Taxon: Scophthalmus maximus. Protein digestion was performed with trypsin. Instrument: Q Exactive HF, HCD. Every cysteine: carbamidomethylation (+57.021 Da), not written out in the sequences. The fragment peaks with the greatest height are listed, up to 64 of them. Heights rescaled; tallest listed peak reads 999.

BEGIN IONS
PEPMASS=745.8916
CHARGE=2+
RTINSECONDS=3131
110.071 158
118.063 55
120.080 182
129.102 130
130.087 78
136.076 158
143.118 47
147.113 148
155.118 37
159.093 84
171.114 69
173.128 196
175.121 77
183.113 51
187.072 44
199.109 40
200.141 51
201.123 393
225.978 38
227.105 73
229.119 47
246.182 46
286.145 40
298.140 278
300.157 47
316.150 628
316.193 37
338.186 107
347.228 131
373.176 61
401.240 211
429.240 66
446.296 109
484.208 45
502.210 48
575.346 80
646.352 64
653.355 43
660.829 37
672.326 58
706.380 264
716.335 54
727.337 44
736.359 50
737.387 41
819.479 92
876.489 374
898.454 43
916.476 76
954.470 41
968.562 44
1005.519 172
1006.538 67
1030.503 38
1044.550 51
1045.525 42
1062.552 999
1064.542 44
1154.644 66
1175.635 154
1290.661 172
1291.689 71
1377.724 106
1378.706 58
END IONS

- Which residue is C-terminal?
  K, that is, lysine.

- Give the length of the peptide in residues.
  Residue count: 14.

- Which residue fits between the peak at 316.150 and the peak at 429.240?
  A difference of 113.090 is observed; it matches leucine or isoleucine (L/I), residue mass 113.084.

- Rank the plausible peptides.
  LSDIGEGIMEVTVK (confidence 0.99)

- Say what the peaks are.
  129.102	y1-H2O
130.087	y1-NH3
143.118	internal IG-CO
147.113	y1
171.114	internal IG
173.128	a2
183.113	b2-H2O
187.072	internal GE
201.123	b2
229.119	internal DI
246.182	y2
298.140	b3-H2O
300.157	internal IGE
316.150	b3
347.228	y3
401.240	a4
429.240	b4
446.296	y4
575.346	y5
672.326	b7
706.380	y6
737.387	prec-NH3++
876.489	y8
1005.519	y9
1044.550	y10-H2O
1045.525	y10-NH3
1062.552	y10
1175.635	y11
1290.661	y12

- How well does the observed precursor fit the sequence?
  m/z calculated: 745.8922. Resulting error: -0.8 ppm.

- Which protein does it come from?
  Dihydrolipoamide acetyltransferase component of pyruvate dehydrogenase complex (F2P81_005084, A0A2U9C1C2), residues 69 to 82 (not unique: other genes encoding it, 1).